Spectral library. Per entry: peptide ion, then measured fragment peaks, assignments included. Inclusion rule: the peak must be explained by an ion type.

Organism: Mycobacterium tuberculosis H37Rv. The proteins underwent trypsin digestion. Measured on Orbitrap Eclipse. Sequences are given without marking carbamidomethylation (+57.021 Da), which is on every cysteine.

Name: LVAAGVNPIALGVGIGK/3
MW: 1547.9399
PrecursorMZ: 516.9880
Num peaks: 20
129.102 36 y_1-18
147.113 9 y_1
185.165 73 a_2
200.103 10 internal AAG
204.135 18 y_2
213.160 30 b_2
284.196 11 b_3
317.218 11 y_3
327.205 11 internal LGVG
368.196 9 internal GVNP
374.239 22 y_4
462.799 19 y_10(2+)
473.308 12 y_5
483.331 13 a_6
511.328 11 b_6
530.332 52 y_6
625.369 43 b_7
643.416 33 y_7
714.453 100 y_8
924.589 45 y_10
Est. probability: 99%

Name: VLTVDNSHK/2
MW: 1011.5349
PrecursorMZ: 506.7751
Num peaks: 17
110.071 12 immonium H
129.103 13 y_1-18
147.113 10 y_1
185.165 63 a_2
213.160 18 b_2
284.172 14 y_2
296.195 7 b_3-18
371.205 8 y_3
457.246 10 y_8(2+)
485.250 17 y_4
497.771 7 precursor-18(2+)
498.262 15 precursor-17(2+)
600.276 35 y_5
699.346 32 y_6
782.388 11 y_7-18
800.391 100 y_7
913.477 9 y_8
Est. probability: 99%

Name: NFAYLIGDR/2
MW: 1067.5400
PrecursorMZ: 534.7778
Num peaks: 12
120.081 71 immonium F
136.076 28 immonium Y
175.119 53 y_1
234.124 66 a_2
245.092 16 b_2-17
262.120 33 b_2
333.157 29 b_3
347.169 21 y_3
460.253 34 y_4
573.337 40 y_5
736.400 76 y_6
807.440 100 y_7
Est. probability: 99%

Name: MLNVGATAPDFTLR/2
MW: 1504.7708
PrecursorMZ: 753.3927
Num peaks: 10
175.119 34 y_1
217.138 37 a_2
245.131 26 b_2
359.175 46 b_3
748.400 25 y_6
819.427 18 y_7
920.483 43 y_8
991.513 27 y_9
1048.543 100 y_10
1147.598 25 y_11
Est. probability: 99%